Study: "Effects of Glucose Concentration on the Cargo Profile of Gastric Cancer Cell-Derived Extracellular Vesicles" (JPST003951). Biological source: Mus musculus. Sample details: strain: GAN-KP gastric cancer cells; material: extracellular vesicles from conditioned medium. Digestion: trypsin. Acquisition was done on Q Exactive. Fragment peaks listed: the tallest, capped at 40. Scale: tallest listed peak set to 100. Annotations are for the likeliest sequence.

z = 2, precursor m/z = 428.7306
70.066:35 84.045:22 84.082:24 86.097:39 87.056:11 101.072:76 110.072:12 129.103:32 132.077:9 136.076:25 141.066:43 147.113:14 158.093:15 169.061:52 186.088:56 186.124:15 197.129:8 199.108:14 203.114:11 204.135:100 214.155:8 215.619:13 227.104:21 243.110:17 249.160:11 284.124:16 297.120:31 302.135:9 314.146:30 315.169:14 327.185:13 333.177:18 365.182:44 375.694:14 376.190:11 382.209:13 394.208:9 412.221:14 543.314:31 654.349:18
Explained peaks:
mz,ion
70.066,P immonium
84.045,E-H2O immonium
84.082,K-NH3 immonium
86.097,L/I immonium
87.056,N immonium
101.072,Q immonium
129.103,y1-H2O
147.113,y1
158.093,a2
169.061,b2-NH3
186.088,b2
186.124,y2-H2O
199.108,PE-CO internal
204.135,y2
215.619,y4^2
227.104,PE internal
243.110,NQ internal
284.124,PEG internal
297.120,b3-NH3
314.146,b3
315.169,y3-H2O
327.185,y6-H2O^2
333.177,y3
412.221,y4-H2O
543.314,y5
654.349,y6-NH3
Putative IDs:
1. ANQLPEGK (99%)
Modifications: none
Formula: C36H61N11O13
Precursor mass error: +1.9 ppm
Cleavages seen: 6 of 7
Species: Mus musculus
Observed mass: 855.447 Da